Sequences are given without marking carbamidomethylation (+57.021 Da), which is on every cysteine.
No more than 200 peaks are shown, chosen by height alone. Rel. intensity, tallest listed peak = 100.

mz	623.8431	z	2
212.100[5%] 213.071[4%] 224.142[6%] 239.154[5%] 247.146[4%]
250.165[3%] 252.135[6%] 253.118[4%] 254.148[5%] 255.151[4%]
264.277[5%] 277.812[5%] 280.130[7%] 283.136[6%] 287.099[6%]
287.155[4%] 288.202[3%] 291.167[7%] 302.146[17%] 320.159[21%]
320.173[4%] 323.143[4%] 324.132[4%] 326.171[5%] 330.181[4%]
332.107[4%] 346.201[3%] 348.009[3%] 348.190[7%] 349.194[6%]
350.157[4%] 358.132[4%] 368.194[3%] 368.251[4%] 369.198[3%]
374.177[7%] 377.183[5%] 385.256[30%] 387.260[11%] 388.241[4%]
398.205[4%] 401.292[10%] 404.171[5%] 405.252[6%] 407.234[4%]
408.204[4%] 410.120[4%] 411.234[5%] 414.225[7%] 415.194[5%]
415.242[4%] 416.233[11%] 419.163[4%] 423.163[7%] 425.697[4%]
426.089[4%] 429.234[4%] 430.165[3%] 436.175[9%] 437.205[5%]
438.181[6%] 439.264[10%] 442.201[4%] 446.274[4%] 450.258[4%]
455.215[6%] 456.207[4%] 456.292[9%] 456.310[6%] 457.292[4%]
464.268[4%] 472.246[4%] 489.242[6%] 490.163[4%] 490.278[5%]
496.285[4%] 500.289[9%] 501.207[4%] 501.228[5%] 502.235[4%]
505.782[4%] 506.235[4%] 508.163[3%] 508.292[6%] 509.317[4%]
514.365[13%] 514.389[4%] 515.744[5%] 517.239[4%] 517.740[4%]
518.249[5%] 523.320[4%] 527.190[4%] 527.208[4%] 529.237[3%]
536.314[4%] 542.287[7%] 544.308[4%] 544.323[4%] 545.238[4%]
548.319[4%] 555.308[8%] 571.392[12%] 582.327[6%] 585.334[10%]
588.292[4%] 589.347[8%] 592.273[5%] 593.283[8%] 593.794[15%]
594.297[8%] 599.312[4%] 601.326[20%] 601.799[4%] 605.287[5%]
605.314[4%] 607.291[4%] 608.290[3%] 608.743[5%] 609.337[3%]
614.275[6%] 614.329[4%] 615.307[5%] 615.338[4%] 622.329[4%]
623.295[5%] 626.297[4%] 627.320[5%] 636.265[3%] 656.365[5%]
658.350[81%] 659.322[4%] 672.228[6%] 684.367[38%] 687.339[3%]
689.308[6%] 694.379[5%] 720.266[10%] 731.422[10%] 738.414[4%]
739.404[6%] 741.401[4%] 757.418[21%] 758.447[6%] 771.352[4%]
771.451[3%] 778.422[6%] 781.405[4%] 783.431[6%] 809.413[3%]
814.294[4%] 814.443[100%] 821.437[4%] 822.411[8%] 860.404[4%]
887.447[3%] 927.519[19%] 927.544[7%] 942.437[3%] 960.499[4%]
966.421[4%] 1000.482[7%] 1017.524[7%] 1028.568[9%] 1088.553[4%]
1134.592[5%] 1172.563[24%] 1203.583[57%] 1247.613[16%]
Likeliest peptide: AFTIGVGGPVGSGK (99%)
Modifications: none
Error: -0.1 ppm
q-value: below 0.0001
Protein: Uncharacterized urease accessory protein ureG-like (SPCPB16A4.05c, Q96WV0)
Taxon: Schizosaccharomyces pombe
Neutral mass: 1245.672 Da
Order taken from the database: A1-F2, P9-V10, S12-K14
Peak assignments: 291.167 -> y3; 348.190 -> y4; 544.308 -> y6; 601.326 -> y7; 658.350 -> y8; 757.418 -> y9; 814.443 -> y10; 927.519 -> y11; 464.268 -> y11^2+; 1028.568 -> y12; 320.159 -> b3; 330.181 -> y4-H2O; 739.404 -> y9-H2O; 505.782 -> y12-H2O^2+; 302.146 -> b3-H2O; 472.246 -> b5-H2O; 615.338 -> precursor-NH3^2+; 254.148 -> int. GPV; 398.205 -> int. PVGSG

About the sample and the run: The biological source of the sample is Schizosaccharomyces pombe 927. Experimental condition: material: mitochondria; extract: anti-cMyc immunoprecipitate. enzyme=trypsin. MS/MS acquired on timsTOF Pro.